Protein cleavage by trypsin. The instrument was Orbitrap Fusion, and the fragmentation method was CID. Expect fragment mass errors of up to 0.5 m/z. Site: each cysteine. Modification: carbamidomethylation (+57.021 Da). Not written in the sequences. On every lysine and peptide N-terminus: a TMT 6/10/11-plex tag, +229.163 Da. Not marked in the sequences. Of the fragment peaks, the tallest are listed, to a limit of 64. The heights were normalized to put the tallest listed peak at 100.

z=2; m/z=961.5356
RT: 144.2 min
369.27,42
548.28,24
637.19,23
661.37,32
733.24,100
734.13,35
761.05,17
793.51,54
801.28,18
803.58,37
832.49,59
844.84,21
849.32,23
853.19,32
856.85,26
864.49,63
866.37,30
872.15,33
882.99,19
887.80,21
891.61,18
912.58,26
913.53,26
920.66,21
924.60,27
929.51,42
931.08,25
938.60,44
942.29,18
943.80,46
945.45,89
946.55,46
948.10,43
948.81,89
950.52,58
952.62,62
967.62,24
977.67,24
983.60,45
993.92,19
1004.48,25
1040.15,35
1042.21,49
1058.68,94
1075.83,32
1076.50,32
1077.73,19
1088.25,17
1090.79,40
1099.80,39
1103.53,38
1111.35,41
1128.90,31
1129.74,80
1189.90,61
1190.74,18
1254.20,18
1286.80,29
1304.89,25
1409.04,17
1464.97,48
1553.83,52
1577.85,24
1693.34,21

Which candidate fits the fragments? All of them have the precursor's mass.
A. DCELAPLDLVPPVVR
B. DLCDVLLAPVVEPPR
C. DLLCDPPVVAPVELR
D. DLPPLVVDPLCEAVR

Answer: B, DLCDVLLAPVVEPPR. Matched b and y ions per candidate: 1 for A, 15 for B, 7 for C and 6 for D.

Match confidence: 99%
Labelled peaks:
mz,ion
369.27,y3+
733.24,b4+ or y13++
793.51,y7+
832.49,b5+
864.49,y8+
945.45,b6+
946.55,b6+ isotope
952.62,p-H2O++
977.67,y9+
1058.68,b7+
1090.79,y10+
1129.74,b8+
1189.90,y11+
1190.74,y11+ isotope
1286.80,y12-H2O+
1304.89,y12+
1464.97,y13+
1553.83,b12+
1577.85,y14+